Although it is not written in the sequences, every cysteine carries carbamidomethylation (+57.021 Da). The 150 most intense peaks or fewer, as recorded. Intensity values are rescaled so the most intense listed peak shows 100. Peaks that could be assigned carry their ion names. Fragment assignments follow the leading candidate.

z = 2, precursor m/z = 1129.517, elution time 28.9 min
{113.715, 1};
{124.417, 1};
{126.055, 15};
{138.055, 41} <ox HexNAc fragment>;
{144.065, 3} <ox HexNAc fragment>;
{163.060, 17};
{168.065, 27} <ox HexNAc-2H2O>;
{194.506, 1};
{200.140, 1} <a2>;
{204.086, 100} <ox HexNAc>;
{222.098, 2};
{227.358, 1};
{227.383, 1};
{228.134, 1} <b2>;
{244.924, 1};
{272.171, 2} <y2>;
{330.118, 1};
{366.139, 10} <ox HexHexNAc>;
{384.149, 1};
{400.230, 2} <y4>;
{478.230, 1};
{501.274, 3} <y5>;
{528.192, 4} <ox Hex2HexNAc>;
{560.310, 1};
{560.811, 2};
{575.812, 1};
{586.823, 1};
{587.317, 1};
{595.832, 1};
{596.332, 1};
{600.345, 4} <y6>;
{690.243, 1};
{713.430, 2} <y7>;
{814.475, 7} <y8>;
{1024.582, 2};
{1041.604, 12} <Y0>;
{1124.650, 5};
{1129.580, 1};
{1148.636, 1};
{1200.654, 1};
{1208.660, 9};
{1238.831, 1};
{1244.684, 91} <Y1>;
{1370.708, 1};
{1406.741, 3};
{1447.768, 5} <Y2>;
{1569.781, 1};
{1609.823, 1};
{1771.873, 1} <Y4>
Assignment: N(+1216.42)ITIVTGAPR (90%)
Mods: an N-glycan of composition HexNAc2Hex5 on N1
Formula: C91H156N16O49
Calculated monoisotopic mass: 2257.0207 Da
Protein: Integrin alpha-3 (ITGA3, P26006)
Protein positions: 265-274
Species: Homo sapiens
Order not fixed by the main ion series: N1-I2, G7-A8, P9-R10

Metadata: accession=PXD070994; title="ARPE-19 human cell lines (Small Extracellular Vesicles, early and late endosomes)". The sample analysed here came from Homo sapiens. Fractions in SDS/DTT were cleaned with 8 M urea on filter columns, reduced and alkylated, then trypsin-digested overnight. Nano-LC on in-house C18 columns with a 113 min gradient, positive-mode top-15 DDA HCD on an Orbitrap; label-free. Recorded for this sample: strain: ARPE-19; material: small extracellular vesicles. Proteins were cut into peptides with trypsin. The mass spectrometer used for acquisition was Q Exactive HF.